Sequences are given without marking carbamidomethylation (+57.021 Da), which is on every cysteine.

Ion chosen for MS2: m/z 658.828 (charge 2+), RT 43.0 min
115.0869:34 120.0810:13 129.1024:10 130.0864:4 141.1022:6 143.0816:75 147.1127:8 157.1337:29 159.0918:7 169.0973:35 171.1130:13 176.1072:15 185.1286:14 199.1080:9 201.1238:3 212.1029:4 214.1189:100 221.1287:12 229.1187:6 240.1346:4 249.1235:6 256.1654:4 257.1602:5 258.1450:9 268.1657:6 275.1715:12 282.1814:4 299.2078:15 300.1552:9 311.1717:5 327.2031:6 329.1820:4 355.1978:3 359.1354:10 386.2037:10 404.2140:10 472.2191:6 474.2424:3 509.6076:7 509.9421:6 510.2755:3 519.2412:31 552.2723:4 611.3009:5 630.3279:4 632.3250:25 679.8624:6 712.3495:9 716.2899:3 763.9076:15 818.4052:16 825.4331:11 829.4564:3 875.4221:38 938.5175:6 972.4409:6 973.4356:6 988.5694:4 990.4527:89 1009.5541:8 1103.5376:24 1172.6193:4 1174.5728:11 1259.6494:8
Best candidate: AAALN[Deamidated]GWIDEQK - firm
Share of listed intensity explained: 72%
Cleavages seen: 10 of 11
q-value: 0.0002
Taxon: Synechocystis sp.
Neutral mass: 1315.641 Da
Residues the ladder does not order: none
Explained peaks:
115.0869  a2
129.1024  y1-H2O
130.0864  y1-NH3
143.0816  b2
147.1127  y1
157.1337  internal-AL-CO
159.0918  W immonium
185.1286  internal-AL
201.1238  internal-LN[Deamidated]-CO
214.1189  b3
229.1187  internal-LN[Deamidated]
256.1654  internal-AAL
257.1602  y2-H2O
258.1450  y2-NH3
275.1715  y2
299.2078  a4
300.1552  internal-ALN[Deamidated]
327.2031  b4
359.1354  internal-N[Deamidated]GW
386.2037  y3-H2O
404.2140  y3
472.2191  internal-LN[Deamidated]GW
519.2412  y4
552.2723  y9^2
632.3250  y5
818.4052  y6
875.4221  y7
972.4409  y8-H2O
973.4356  y8-NH3
990.4527  y8
1103.5376  y9
1174.5728  y10

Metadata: In terms of species, the sample is from Synechocystis sp. PCC 6803 substr. GT-I. The sample: strain: PCC 6803 substrain GT-I; material: cells; medium: BG-11; setting: turbidostat photobioreactor, artificial day-night light regime, 7% CO2. The protein sample was treated with trypsin for digestion. Instrument and fragmentation method: Q Exactive HF, HCD.